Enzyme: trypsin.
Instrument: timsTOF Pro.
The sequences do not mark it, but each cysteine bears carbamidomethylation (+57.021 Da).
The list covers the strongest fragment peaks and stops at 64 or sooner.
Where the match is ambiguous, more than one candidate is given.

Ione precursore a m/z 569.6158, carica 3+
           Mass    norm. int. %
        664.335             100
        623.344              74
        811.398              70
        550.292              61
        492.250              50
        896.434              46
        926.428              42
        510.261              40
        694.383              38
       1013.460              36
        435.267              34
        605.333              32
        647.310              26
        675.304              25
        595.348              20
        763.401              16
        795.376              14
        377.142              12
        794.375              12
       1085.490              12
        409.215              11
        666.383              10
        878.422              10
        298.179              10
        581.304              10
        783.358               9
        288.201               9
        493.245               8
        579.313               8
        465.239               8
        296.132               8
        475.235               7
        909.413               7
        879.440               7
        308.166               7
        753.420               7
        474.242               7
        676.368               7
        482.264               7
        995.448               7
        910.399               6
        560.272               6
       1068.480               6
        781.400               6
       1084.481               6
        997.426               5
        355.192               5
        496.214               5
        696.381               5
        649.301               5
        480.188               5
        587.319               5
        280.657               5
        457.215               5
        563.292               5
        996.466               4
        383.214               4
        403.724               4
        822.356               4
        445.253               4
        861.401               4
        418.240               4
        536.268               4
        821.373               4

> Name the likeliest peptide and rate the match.
LHGTTLASDFNDFIR, secure

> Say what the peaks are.
y2 at 288.20; int(HGT) at 296.13; b3 at 308.17; int(DFN) at 377.14; b4 at 409.22; y3-NH3 at 418.24; y3 at 435.27; a5 at 482.26; b5-H2O at 492.25; b5 at 510.26; y4 at 550.29; a6 at 595.35; b6-H2O at 605.33; b6 at 623.34; y5-NH3 at 647.31; y5 at 664.34; a7 at 666.38; b7-H2O at 676.37; b7 at 694.38; b8-H2O at 763.40; y6-NH3 at 794.38; y6 at 811.40; b9-H2O at 878.42; b9 at 896.43; y7 at 926.43; y8-H2O at 995.45; y8 at 1013.46; y9 at 1084.48